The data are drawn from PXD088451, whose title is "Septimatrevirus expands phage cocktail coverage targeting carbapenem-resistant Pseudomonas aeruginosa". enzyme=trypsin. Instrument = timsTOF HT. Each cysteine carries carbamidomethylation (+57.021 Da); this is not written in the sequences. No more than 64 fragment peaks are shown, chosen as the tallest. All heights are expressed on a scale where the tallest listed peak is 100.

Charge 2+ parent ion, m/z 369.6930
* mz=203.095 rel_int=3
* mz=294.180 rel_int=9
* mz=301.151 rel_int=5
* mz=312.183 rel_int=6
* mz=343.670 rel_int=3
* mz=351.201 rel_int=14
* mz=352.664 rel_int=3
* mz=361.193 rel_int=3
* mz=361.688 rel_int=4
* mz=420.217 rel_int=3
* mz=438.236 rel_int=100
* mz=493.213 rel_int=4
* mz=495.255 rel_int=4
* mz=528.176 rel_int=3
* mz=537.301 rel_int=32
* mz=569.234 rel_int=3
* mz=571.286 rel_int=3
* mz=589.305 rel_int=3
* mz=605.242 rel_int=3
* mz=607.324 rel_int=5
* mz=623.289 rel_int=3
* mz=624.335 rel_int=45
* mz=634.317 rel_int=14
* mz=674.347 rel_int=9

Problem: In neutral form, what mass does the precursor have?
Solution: First m/z − 1.00728, then × 2: 737.371 Da.

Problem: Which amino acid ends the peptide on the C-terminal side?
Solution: K, lysine.

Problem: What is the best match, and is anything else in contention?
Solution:
1. NSVSGFK, probability 0.99

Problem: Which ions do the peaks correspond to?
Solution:
294.18: y2
301.15: b3
351.20: y3
420.22: y4-18
438.24: y4
537.30: y5
624.34: y6

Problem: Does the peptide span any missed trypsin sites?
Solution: Zero missed sites.

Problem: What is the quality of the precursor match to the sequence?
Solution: Computed m/z 369.6927, giving +0.9 ppm error.